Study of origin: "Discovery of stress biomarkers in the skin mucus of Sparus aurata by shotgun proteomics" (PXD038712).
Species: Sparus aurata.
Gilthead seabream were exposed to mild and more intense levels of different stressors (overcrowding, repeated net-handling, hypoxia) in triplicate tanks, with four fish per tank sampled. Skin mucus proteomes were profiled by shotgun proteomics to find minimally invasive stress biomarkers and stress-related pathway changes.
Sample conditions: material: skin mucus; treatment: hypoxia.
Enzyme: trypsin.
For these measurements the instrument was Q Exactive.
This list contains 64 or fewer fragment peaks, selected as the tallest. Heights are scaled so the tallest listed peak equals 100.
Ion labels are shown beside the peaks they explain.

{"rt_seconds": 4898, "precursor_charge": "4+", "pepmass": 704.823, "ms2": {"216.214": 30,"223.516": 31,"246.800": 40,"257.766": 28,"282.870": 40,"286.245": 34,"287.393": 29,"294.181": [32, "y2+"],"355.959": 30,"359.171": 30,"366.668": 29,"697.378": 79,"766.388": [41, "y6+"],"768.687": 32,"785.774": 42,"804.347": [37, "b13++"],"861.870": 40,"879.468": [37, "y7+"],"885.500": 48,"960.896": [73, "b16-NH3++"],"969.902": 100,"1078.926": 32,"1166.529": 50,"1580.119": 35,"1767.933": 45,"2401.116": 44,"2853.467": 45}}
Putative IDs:
  EAC[+57.0215]REAYNQVRDDNTDINWTAFK, weak, 60%
Measured neutral mass: 2815.263 Da